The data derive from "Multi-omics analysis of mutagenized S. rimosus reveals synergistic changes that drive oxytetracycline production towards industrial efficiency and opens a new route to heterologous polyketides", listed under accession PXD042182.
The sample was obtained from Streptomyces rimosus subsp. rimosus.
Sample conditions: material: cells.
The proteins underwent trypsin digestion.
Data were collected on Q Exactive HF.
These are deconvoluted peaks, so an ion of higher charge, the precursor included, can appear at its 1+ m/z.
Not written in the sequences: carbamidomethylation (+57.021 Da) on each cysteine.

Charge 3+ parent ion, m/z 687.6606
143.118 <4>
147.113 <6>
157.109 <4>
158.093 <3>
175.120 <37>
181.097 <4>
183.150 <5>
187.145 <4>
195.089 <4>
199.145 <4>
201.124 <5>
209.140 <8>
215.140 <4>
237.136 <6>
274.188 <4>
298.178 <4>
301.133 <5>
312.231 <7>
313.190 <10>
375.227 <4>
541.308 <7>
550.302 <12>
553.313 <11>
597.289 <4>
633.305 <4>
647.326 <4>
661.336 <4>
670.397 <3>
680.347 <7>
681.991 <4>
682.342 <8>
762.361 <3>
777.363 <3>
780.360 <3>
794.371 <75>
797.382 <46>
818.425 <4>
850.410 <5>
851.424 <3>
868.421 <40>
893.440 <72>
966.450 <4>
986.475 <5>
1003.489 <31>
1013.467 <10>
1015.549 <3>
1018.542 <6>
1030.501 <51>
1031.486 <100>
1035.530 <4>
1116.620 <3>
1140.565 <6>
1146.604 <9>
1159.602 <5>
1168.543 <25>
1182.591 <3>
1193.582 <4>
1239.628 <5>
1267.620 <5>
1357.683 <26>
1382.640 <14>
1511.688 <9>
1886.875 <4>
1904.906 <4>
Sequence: RPLADEDAYHVDEFIDR - very strong, 99%
Monoisotopic mass: 2059.9599 Da | Cleavages seen: 9 of 16 | Species: Streptomyces rimosus | Order taken from the database: R1-D5, E6-D7, F14-D16
Identified fragments:
b9+ 1031.486
y6+ 794.371
y7+ 893.440
y8+ 1030.501
b7+ 797.382
b8+ 868.421
y1+ 175.120
a9+ 1003.489
b10+ 1168.543
b12+ 1382.640
y4+ 550.302
b5+ 553.313
b9-H2O+ 1013.467
b13+ 1511.688
b2-NH3+ 237.136
b11+ 1267.620
internal-YH 301.133
b8-H2O+ 850.410
parent-NH3+++ 681.991
y1-H2O+ 157.109
y5-H2O+ 661.336
y9++ 597.289
b16+ 1886.875
y1-NH3+ 158.093
b7-NH3+ 780.360